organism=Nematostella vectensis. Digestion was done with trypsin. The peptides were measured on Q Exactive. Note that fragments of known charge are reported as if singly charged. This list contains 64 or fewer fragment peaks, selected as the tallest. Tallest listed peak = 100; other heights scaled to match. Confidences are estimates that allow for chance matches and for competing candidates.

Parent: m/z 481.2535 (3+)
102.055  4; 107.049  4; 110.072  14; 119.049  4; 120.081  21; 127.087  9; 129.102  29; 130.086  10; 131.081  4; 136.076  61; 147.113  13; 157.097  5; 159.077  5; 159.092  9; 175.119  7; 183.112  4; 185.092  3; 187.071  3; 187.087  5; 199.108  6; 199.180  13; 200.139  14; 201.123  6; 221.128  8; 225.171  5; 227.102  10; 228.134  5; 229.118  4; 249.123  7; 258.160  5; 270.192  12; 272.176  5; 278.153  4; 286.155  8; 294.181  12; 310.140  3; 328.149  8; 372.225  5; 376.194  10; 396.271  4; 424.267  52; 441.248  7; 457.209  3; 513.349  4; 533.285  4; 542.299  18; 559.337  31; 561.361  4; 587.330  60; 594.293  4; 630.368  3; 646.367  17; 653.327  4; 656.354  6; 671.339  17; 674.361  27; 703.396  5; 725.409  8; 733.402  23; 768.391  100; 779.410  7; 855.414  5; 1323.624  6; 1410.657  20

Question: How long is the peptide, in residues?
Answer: Peptide length = 12 residues.

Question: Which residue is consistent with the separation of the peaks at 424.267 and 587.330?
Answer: The interval measures 163.063 and matches tyrosine (Y), residue mass 163.063.

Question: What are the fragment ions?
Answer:
147.11 → y1 +K
294.18 → y2 +F
441.25 → y3 +F
221.13 → y3 2+
542.30 → y4 +T
671.34 → y5 +E
768.39 → y6 +P
270.19 → b2 +RL
424.27 → b4 +PG
587.33 → b5 +Y
674.36 → b6 +S
129.10 → y1-H2O
130.09 → y1-NH3
653.33 → y5-H2O
127.09 → b2-NH3 2+
175.12 → b3-H2O 2+
656.35 → b6-H2O
396.27 → a4
559.34 → a5
646.37 → a6
157.10 → int SP-CO
185.09 → int SP
199.11 → int PE-CO
227.10 → int PE
249.12 → int TF
310.14 → int PET-H2O
328.15 → int PET
102.06 → imm(E)
120.08 → imm(F)
136.08 → imm(Y)

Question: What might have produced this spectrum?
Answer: RLPGYSPETFFK
Reliability: 0.99

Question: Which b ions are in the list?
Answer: b2, b4, b5 and b6.

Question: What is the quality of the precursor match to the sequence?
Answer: Error in ppm: -1.0 (calculated m/z 481.2540).

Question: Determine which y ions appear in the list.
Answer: y1, y2, y3, y4, y5 and y6.